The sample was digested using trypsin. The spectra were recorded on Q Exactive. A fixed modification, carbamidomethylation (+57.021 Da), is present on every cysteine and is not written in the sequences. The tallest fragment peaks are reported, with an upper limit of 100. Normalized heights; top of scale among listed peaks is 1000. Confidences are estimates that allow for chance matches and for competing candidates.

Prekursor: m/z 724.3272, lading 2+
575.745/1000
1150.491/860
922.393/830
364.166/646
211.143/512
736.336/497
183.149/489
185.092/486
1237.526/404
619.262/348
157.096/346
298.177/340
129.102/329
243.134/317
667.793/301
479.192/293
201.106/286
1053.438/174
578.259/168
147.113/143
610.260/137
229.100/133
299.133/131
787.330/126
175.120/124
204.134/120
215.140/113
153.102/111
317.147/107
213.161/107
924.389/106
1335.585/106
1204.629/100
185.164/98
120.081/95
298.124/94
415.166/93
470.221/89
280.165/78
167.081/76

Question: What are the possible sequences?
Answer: LPSPMGESAVDCGK - 90%

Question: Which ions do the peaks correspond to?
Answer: 129.102: y1-H2O; 147.113: y1; 157.096: int(PS-CO); 167.081: int(PS-H2O); 183.149: a2; 185.092: int(PS); 201.106: int(PM-CO); 204.134: y2; 211.143: b2; 229.100: int(PM); 280.165: b3-H2O; 298.177: b3; 364.166: y3; 415.166: int(PMGE); 479.192: y4; 575.745: y11(2+); 578.259: y5; 610.260: y12-H2O(2+); 619.262: y12(2+); 667.793: y13(2+); 736.336: y7; 922.393: y9; 1053.438: y10; 1150.491: y11; 1237.526: y12

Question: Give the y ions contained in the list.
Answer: y1, y2, y3, y4, y5, y7, y9, y10, y11, y12 and y13.

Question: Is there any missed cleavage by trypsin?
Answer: Zero missed sites.

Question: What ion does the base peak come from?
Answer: The peak at m/z 575.745 belongs to y11(2+), i.e. the last 11 residues (PMGESAVDCGK), charge 2+.

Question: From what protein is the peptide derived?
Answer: Aspartic proteinase (LOC101258506, A0A3Q7EX61), residues 418 to 431.